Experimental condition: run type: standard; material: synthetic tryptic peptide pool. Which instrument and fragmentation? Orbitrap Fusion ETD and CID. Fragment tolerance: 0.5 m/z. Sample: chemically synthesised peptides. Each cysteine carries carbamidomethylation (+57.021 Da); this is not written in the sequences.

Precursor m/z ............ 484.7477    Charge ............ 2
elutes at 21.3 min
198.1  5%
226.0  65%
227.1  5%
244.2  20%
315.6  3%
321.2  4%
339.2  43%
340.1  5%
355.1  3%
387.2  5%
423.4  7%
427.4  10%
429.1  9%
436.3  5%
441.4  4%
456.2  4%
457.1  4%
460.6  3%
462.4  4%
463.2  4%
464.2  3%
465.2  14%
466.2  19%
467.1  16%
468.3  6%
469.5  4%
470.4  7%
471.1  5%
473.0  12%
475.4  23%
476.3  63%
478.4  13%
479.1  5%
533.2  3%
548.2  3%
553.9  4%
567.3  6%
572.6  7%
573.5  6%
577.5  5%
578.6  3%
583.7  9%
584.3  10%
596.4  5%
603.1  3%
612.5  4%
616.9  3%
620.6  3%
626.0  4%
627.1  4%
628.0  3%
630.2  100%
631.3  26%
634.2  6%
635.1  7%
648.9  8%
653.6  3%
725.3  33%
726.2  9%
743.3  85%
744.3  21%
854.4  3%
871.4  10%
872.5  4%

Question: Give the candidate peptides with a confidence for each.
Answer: PQLPCEPK (secure, 99%)

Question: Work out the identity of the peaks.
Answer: y5 = 630.2, y6 = 743.3, b2 = 226.0, b3 = 339.2, b6 = 725.3, y5 isotope = 631.3, y6 isotope = 744.3, y2 = 244.2, y7 = 871.4, y7-H2O 2+ = 427.4, b6 isotope = 726.2, a2 = 198.1, b5 = 596.4, y7 isotope = 872.5, b3-H2O = 321.2, y5 2+ = 315.6, y3-H2O = 355.1, y7-NH3 = 854.4, y4 = 533.2

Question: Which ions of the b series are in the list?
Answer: b2, b3, b5 and b6.

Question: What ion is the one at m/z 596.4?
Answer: The peak at m/z 596.4 is the ion b5, which here means the first 5 residues (PQLPC), charge 1+.

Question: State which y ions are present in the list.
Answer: y2, y4, y5, y6 and y7.